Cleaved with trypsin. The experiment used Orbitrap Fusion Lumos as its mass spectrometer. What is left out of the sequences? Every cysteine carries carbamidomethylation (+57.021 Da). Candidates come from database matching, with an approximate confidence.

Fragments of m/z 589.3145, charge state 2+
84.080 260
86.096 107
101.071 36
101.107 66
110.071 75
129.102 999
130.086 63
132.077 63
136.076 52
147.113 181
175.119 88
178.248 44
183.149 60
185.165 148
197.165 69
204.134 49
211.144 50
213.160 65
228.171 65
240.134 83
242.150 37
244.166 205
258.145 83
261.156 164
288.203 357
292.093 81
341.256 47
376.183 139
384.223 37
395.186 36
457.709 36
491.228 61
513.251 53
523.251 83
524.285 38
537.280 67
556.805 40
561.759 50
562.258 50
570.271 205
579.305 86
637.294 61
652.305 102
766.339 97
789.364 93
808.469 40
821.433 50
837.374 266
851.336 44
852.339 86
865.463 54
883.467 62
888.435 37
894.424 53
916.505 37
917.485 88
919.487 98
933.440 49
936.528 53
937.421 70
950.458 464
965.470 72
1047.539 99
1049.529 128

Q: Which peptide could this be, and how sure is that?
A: KVIAENFDGGK
Certainty: very strong
Not ruled out: n/a

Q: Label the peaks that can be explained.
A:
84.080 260 Imm-K-NH3
86.096 107 Imm-L/I
101.071 36 ?
101.107 66 a1
110.071 75 ?
129.102 999 y1-H2O
130.086 63 y1-NH3
132.077 63 ?
136.076 52 ?
147.113 181 y1
175.119 88 ?
178.248 44 ?
183.149 60 ?
185.165 148 ?
197.165 69 ?
204.134 49 y2
211.144 50 b2-NH3
213.160 65 ?
228.171 65 b2
240.134 83 ?
242.150 37 ?
244.166 205 ?
258.145 83 ?
261.156 164 y3
288.203 357 ?
292.093 81 ?
341.256 47 b3
376.183 139 y4
384.223 37 ?
395.186 36 ?
457.709 36 ?
491.228 61 ?
513.251 53 ?
523.251 83 y5
524.285 38 ?
537.280 67 ?
556.805 40 ?
561.759 50 ?
562.258 50 ?
570.271 205 ?
579.305 86 ?
637.294 61 y6
652.305 102 ?
766.339 97 y7
789.364 93 ?
808.469 40 ?
821.433 50 ?
837.374 266 y8
851.336 44 ?
852.339 86 ?
865.463 54 ?
883.467 62 ?
888.435 37 ?
894.424 53 ?
916.505 37 ?
917.485 88 ?
919.487 98 ?
933.440 49 y9-NH3
936.528 53 ?
937.421 70 ?
950.458 464 y9
965.470 72 ?
1047.539 99 ?
1049.529 128 y10

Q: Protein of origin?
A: CARDB domain-containing protein (CUC04_07400, A0A2G9IHK5), residues 90 to 100; the same sequence is also encoded elsewhere (other genes: 3).

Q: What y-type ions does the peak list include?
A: y1, y2, y3, y4, y5, y6, y7, y8, y9 and y10.